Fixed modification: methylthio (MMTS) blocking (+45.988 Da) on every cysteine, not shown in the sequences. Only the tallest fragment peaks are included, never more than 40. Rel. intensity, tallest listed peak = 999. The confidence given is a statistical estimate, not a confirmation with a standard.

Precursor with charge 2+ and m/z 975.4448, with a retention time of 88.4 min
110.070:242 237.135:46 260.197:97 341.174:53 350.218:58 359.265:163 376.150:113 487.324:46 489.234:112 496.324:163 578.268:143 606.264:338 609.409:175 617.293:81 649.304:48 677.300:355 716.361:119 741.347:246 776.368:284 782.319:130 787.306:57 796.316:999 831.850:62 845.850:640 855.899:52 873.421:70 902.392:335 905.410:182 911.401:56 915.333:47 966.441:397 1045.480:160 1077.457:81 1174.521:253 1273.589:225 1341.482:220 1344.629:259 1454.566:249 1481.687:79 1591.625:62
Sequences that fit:
- [Gln->pyro-Glu]-QQTQHAVEGDCDIHVLK (confidence 99%)
Modifications: cyclisation to pyroglutamate on the N-terminus
Formula: C81H128N24O28S2
Calculated monoisotopic mass: 1948.8771 Da
Error: -1.1 ppm
Share of listed intensity explained: 88%
Bond coverage: 12 of 16
Source protein: Alpha-2-HS-glycoprotein (AHSG, P12763)
Position in protein: 104-120
What each peak is: 260.197 -> y2 | 359.265 -> y3 | 496.324 -> y4 | 609.409 -> y5 | 1045.480 -> y9 | 1174.521 -> y10 | 1273.589 -> y11 | 1344.629 -> y12 | 1481.687 -> y13 | 741.347 -> y13++ | 855.899 -> y15++ | 606.264 -> b5 | 677.300 -> b6 | 776.368 -> b7 | 905.410 -> b8 | 1077.457 -> b10 | 1341.482 -> b12 | 1454.566 -> b13 | 1591.625 -> b14 | 796.316 -> b14++ | 845.850 -> b15++ | 902.392 -> b16++ | 787.306 -> b14-H2O++ | 578.268 -> a5 | 649.304 -> a6 | 966.441 -> precursor-H2O++ | 237.135 -> int(HV) | 350.218 -> int(IHV) | 110.070 -> immonium H

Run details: The sample originates from Heligmosomoides polygyrus bakeri. Recorded for this sample: material: excretory-secretory products; time: L4 stage (6 days post infection). For digestion, trypsin was used. Instrument used: LTQ Orbitrap Elite.